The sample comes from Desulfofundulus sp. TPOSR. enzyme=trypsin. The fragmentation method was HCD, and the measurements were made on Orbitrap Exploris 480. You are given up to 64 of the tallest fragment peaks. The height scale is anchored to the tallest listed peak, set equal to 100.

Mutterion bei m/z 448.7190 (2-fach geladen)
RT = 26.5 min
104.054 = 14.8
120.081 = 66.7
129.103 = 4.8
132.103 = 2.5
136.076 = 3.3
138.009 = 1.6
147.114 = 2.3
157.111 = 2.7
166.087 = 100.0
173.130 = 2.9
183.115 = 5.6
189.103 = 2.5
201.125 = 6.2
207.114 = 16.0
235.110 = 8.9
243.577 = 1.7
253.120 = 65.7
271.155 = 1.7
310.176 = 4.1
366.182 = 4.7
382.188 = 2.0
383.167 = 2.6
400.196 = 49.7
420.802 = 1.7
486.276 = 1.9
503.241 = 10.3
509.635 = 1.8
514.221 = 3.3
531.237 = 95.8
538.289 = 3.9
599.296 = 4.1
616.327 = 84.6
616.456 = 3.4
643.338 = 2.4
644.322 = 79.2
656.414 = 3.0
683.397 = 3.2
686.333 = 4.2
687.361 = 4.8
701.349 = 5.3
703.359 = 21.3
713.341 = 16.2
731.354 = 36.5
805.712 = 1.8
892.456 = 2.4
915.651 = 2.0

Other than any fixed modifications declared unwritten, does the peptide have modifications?
Modifications to report: none.

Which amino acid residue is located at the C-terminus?
Phenylalanine, F.

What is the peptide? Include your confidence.
RNEMISF
ID confidence: 0.98

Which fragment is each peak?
{"imm. M": 104.054, "imm. F": 120.081, "y1": 166.087, "internal-IS-CO": 173.130, "internal-IS-H2O": 183.115, "internal-IS": 201.125, "y2-H2O": 235.110, "y2": 253.120, "b2": 271.155, "b6++": 366.182, "b3-H2O": 382.188, "b3-NH3": 383.167, "b3": 400.196, "a4": 503.241, "b4": 531.237, "a5": 616.327, "b5": 644.322, "a6": 703.359, "b6-H2O": 713.341, "b6": 731.354}

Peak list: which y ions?
y1 and y2.

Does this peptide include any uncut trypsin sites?
Cleavage did not occur after R1; the total is 1.